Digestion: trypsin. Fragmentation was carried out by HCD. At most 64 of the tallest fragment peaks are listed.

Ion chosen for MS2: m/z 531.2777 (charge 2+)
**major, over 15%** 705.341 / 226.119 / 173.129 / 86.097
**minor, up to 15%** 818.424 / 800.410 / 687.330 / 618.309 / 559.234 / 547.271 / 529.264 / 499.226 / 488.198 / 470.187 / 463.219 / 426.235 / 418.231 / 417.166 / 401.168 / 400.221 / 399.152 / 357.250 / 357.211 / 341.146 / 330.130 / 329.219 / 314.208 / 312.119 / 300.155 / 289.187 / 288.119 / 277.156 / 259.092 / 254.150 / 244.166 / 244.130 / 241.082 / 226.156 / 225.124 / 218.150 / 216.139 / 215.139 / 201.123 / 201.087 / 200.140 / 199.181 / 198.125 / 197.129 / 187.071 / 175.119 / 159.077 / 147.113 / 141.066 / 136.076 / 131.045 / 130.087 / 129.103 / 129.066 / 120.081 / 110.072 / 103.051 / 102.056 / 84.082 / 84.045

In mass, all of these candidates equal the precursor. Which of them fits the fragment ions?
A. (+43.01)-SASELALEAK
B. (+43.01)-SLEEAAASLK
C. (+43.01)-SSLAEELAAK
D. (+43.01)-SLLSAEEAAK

(D)
Totals of matched b and y ions: 3 for A, 4 for B, 4 for C and 11 for D.

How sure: very strong
Ions assigned: imm(E-18) = 84.05 | imm(K-17) = 84.08 | imm(L/I) = 86.10 | imm(E) = 102.06 | a1 = 103.05 | y1-18 = 129.10 | y1-17 = 130.09 | b1 = 131.05 | int SA-18 = 141.07 | y1 = 147.11 | int SA = 159.08 | y2-18 = 200.14 | int AE = 201.09 | y2-17 = 201.12 | y2 = 218.15 | b2-18 = 226.12 | int EE-18 = 241.08 | b2 = 244.13 | int EE = 259.09 | int SAE = 288.12 | y3 = 289.19 | int AEE-18 = 312.12 | int LLS = 314.21 | a3 = 329.22 | int AEE = 330.13 | b3 = 357.21 | y4-18 = 400.22 | int AEEA = 401.17 | y4 = 418.23 | b4-18 = 426.24 | y5-18 = 529.26 | y5 = 547.27 | y6 = 618.31 | y7-18 = 687.33 | y7 = 705.34 | y8-18 = 800.41 | y8 = 818.42